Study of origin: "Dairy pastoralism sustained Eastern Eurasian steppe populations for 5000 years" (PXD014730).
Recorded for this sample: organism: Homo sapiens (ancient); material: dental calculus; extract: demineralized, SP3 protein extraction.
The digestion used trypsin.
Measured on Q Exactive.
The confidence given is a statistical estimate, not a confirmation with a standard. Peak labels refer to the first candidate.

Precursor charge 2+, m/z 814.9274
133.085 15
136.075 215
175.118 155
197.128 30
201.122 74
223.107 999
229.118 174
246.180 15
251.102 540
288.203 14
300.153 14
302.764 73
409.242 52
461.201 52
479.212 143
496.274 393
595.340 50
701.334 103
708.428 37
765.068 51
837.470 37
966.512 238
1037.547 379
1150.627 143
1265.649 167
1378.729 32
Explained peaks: immonium Y (136.075), internal LD-CO (201.122), a2 (223.107), internal LD (229.118), y2 (246.180), b2 (251.102), internal DLA (300.153), y3 (409.242), b4-H2O (461.201), b4 (479.212), y4 (496.274), y5 (595.340), y6 (708.428), y7 (837.470), y8 (966.512), y9 (1037.547), y10 (1150.627), y11 (1265.649), y12 (1378.729)
Sequence: SYLDLAEELVSYVK
Est. probability: 0.99
Not ruled out: none close
Modified residues: none; Chemical formula: C75H117N15O25; Theoretical neutral mass: 1627.8345 Da; Neutral mass: 1627.840 Da; Order not shown by the fragments: S1-Y2, V13-K14